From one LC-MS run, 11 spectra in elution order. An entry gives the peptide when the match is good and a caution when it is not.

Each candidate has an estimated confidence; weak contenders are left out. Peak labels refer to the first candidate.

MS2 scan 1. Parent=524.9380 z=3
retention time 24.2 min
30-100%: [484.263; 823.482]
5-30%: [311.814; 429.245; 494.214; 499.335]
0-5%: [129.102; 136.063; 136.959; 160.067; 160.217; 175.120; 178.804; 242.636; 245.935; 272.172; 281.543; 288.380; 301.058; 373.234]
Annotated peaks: 175.120 -> y1 | 499.335 -> y4 | 484.263 -> b4 | 242.636 -> b4++ | 823.482 -> y8-H3PO4
Proposed sequence: RAQQPAPASS(+79.97)PVKR
Confidence: likely
Not ruled out: RAQQPAPAS(+79.97)SPVKR, long shot

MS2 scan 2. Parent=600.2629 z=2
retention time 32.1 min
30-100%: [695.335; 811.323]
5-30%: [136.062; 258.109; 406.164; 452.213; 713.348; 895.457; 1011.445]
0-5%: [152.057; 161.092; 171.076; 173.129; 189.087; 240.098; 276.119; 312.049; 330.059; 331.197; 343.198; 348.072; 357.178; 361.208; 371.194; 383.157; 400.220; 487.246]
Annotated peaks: 331.197 -> y3 | 811.323 -> y7 | 406.164 -> y7++ | 1011.445 -> y9 | 189.087 -> b2 | 276.119 -> b3 | 400.220 -> y4-H3PO4 | 487.246 -> y5-H3PO4 | 713.348 -> y7-H3PO4 | 357.178 -> y7-H3PO4++ | 171.076 -> b2-H2O | 258.109 -> b3-H2O | 371.194 -> b4-H2O | 161.092 -> a2
Proposed sequence: TSSLPESS(+79.97)PSK
Confidence: very likely
Not ruled out: TSSLPES(+79.97)SPSK, long shot
Formula: C46H79N12O23P
Monoisotopic mass: 1198.5119 Da

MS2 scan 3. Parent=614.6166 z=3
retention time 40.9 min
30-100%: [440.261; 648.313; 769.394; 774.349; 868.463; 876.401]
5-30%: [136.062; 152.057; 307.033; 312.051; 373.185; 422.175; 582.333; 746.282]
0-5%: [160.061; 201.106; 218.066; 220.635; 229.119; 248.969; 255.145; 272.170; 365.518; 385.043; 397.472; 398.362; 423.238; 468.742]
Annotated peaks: 272.170 -> y2 | 440.261 -> y4 | 220.635 -> y4++ | 769.394 -> y7 | 868.463 -> y8 | 746.282 -> b6 | 422.175 -> b7++ | 255.145 -> y2-NH3 | 423.238 -> y4-NH3 | 648.313 -> b6-H3PO4 | 373.185 -> b7-H3PO4++ | 876.401 -> b8-H3PO4
Proposed sequence: ALS(+79.97)HQEPMVNSQPAPR
Confidence: very likely
Not ruled out: none in contention
Formula: C74H121N24O27PS
Monoisotopic mass: 1840.8291 Da
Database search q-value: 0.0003

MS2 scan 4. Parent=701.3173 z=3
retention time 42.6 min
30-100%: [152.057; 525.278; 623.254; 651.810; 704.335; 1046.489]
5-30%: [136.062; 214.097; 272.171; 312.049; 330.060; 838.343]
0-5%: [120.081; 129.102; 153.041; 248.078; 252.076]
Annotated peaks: 272.171 -> y2 | 623.254 -> y5 | 838.343 -> y7 | 704.335 -> b7 | 1046.489 -> b11 | 525.278 -> y5-H3PO4 | 120.081 -> immonium F
Proposed sequence: KLSGSC(+57.02)APSTGFASQPSS(+79.97)PR
Confidence: likely
Not ruled out: KLSGSC(+57.02)APSTGFASQPS(+79.97)SPR, long shot

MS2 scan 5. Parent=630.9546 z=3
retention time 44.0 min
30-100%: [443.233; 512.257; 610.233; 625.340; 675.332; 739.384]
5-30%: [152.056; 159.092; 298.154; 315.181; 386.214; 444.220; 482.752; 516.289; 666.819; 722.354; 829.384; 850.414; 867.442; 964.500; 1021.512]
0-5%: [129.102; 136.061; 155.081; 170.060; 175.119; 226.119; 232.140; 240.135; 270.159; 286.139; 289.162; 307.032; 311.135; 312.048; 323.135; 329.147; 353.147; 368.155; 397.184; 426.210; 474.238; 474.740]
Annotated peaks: 175.119 -> y1 | 232.140 -> y2 | 289.162 -> y3 | 386.214 -> y4 | 443.233 -> y5 | 610.233 -> y6 | 315.181 -> b2 | 444.220 -> b3 | 829.384 -> b8 | 512.257 -> y6-H3PO4 | 625.340 -> y7-H3PO4 | 739.384 -> y8-H3PO4 | 867.442 -> y9-H3PO4 | 964.500 -> y10-H3PO4 | 482.752 -> y10-H3PO4++ | 1021.512 -> y11-H3PO4 | 675.332 -> y15-H3PO4++ | 298.154 -> b2-NH3 | 426.210 -> b3-H2O | 155.081 -> internal PG | 226.119 -> internal PQ | 329.147 -> internal PGSS | 397.184 -> internal GPQN | 159.092 -> immonium W
Proposed sequence: WKEPGSSGPQNLS(+79.97)GPGGR
Confidence: near certain
Not ruled out: none in contention
Formula: C77H120N25O29P
Monoisotopic mass: 1889.8421 Da
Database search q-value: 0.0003

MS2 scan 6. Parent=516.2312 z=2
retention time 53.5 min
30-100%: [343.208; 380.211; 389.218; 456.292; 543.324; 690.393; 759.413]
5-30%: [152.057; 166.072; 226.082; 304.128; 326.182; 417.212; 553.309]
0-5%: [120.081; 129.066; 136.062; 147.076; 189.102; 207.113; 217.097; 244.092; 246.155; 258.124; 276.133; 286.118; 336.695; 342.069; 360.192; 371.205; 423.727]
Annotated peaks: 246.155 -> y2 | 343.208 -> y3 | 456.292 -> y4 | 543.324 -> y5 | 690.393 -> y6 | 342.069 -> b3 | 326.182 -> y3-NH3 | 336.695 -> y6-H2O++ | 759.413 -> y7-H3PO4 | 380.211 -> y7-H3PO4++ | 423.727 -> y8-H3PO4++ | 244.092 -> b3-H3PO4 | 147.076 -> a2 | 120.081 -> immonium F
Proposed sequence: SSS(+79.97)FSLPAR
Confidence: near certain
Not ruled out: none in contention
Formula: C41H67N12O17P
Monoisotopic mass: 1030.4485 Da

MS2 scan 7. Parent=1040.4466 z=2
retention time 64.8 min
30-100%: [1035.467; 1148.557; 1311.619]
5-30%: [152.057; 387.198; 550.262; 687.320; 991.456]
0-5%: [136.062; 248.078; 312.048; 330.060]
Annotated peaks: 387.198 -> y3 | 550.262 -> y4 | 687.320 -> y5 | 1035.467 -> y8 | 1148.557 -> y9 | 1311.619 -> y10 | 991.456 -> parent-H3PO4++
Proposed sequence: TASES(+79.97)NVYLNSFHYPDR
Confidence: long shot
Not ruled out: TAS(+79.97)ESNVYLNSFHYPDR, long shot; T(+79.97)ASESNVYLNSFHYPDR, long shot

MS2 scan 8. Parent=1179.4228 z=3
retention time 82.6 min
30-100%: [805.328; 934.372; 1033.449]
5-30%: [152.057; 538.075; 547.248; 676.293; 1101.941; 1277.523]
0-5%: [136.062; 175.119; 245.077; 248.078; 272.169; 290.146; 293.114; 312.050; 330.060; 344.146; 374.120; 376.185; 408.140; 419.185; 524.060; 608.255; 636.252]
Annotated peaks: 175.119 -> y1 | 290.146 -> y2 | 419.185 -> y3 | 547.248 -> y4 | 676.293 -> y5 | 805.328 -> y6 | 934.372 -> y7 | 1033.449 -> y8 | 1277.523 -> y10 | 293.114 -> b2 | 408.140 -> b3 | 636.252 -> b5 | 608.255 -> a5 | 245.077 -> internal ED | 344.146 -> internal DEV | 374.120 -> internal EDE | 376.185 -> internal EVF
Proposed sequence: YEDEVFGDS(+79.97)EPELDEES(+79.97)EDEVEEEQEDR
Confidence: very likely
Not ruled out: none in contention
Formula: C138H200N32O73P2
Monoisotopic mass: 3535.2397 Da
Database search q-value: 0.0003

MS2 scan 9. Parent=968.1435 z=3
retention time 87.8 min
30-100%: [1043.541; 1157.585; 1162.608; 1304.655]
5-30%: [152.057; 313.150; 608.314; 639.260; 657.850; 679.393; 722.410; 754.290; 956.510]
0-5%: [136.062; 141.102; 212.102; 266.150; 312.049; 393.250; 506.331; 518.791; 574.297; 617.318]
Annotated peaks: 393.250 -> y3 | 506.331 -> y4 | 722.410 -> y6 | 956.510 -> y8 | 1043.541 -> y9 | 1157.585 -> y10 | 1304.655 -> y11 | 1162.608 -> y20++ | 266.150 -> b3-H2O | 657.850 -> b12-H3PO4++ | 212.102 -> internal PN
Proposed sequence: SVPNT(+79.97)PLRPNQQSVFNSSFSELFVK
Confidence: toss-up
Not ruled out: S(+79.97)VPNTPLRPNQQSVFNSSFSELFVK, toss-up

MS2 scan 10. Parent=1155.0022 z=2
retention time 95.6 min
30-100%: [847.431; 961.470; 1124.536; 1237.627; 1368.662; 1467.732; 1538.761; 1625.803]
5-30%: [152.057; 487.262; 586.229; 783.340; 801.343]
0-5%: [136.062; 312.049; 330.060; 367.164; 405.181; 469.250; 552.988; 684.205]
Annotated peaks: 847.431 -> y7 | 961.470 -> y8 | 1124.536 -> y9 | 1237.627 -> y10 | 1368.662 -> y11 | 1467.732 -> y12 | 1538.761 -> y13 | 1625.803 -> y14 | 684.205 -> b5 | 586.229 -> b5-H3PO4
Proposed sequence: S(+79.97)C(+57.02)ENLSAVMLYNPGLEFER
Confidence: very likely
Not ruled out: none in contention
Formula: C96H150N25O35PS2
Monoisotopic mass: 2307.9905 Da
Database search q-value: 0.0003

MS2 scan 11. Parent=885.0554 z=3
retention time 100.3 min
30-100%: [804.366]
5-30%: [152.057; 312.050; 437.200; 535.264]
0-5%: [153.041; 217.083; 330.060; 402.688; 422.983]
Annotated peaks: 535.264 -> y4 | 804.366 -> y7 | 402.688 -> y7++ | 217.083 -> b2 | 437.200 -> y8-H3PO4++
Proposed sequence: SESGGLGVSMVEYVLSSS(+79.97)PGDSC(+57.02)LR
Confidence: long shot
Not ruled out: SESGGLGVSMVEYVLS(+79.97)SSPGDSC(+57.02)LR, long shot

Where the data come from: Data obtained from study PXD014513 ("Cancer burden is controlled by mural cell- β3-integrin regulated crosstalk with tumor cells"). The sample was sourced from Mus musculus. Recorded for this sample: extract: TiO2 phosphopeptide enrichment. The digestion used trypsin. Instrument = Q Exactive Plus.